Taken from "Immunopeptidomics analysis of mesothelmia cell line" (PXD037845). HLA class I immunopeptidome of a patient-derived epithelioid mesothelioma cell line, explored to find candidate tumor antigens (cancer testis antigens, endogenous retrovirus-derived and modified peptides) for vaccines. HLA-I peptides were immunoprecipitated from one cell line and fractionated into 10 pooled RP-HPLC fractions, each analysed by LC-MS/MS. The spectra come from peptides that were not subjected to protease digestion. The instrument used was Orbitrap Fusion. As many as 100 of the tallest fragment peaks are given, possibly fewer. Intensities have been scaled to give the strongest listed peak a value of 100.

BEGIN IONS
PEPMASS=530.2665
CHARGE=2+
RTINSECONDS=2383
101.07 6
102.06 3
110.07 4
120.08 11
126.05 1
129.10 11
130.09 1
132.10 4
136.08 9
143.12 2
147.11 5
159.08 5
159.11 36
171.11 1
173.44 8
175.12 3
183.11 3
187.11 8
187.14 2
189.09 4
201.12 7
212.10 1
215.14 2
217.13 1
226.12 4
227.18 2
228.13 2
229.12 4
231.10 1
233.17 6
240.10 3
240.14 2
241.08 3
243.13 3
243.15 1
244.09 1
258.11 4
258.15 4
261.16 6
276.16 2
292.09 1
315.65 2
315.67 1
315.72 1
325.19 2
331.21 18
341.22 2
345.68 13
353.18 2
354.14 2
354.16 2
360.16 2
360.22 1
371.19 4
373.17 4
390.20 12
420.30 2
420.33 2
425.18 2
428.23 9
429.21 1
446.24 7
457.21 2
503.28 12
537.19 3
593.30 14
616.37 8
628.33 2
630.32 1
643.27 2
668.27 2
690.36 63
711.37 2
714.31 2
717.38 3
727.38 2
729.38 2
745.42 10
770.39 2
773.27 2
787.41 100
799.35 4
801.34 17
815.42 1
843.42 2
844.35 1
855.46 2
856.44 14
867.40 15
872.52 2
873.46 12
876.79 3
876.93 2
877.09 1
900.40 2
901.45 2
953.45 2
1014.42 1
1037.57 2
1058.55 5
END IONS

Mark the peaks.
120.08 is Imm-F, 159.08 is b2+, 175.12 is y1+, 212.10 is int(NP), 331.21 is y3+, 345.68 is y6++, 360.16 is int(PFD), 429.21 is y4-NH3+, 446.24 is y4+, 457.21 is int(PPFD), 593.30 is y5+, 690.36 is y6+, 770.39 is y7-NH3+, 787.41 is y7+, 867.40 is b9-H2O+, 901.45 is y8+

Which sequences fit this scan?
- ASNPPFDVGR, secure, 99%

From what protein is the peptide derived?
Transmembrane protein 131 (TMEM131, Q92545), residues 1158 to 1167.

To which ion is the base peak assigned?
m/z 787.41 is labelled y7+, which refers to the last 7 residues (PPFDVGR), charge 1+.

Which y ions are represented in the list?
y1, y3, y4, y5, y6, y7 and y8.

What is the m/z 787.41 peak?
The ion y7+ gives the peak at m/z 787.41; it corresponds to the last 7 residues (PPFDVGR), charge 1+.